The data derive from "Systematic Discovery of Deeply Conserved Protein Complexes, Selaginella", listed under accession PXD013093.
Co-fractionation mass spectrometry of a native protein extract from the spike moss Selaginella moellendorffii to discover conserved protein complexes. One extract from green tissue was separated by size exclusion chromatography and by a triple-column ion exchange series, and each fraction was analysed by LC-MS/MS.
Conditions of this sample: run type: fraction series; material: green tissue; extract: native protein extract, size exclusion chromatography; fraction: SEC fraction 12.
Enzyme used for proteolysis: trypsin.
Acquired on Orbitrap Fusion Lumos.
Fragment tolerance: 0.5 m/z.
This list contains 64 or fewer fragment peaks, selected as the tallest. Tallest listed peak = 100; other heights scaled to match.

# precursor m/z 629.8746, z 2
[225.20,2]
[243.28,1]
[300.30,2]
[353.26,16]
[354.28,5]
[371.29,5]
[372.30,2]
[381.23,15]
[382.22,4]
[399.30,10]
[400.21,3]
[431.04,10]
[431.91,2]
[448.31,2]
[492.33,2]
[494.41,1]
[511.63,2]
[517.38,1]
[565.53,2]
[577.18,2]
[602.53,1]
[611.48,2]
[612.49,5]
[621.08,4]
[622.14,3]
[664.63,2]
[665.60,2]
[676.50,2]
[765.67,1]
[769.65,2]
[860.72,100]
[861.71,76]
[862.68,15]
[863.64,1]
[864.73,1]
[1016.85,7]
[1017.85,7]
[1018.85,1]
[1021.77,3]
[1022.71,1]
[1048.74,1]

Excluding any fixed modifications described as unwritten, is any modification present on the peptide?
None.

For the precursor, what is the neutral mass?
Neutral mass = 2 × (m/z − 1.00728) = 1257.735 Da.

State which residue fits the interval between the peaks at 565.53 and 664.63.
Difference 99.10, in line with valine (V) (residue mass 99.07).

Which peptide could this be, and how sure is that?
EIGVPVVAFSLK (prob. 0.99)

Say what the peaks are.
a4: 371.29
b4-18: 381.23
b4-18 iso1: 382.22
b4: 399.30
b4 iso1: 400.21
y8^2: 431.04
y5: 565.53
prec-18^2: 621.08
y6: 664.63
b8: 765.67
y8: 860.72
y10: 1016.85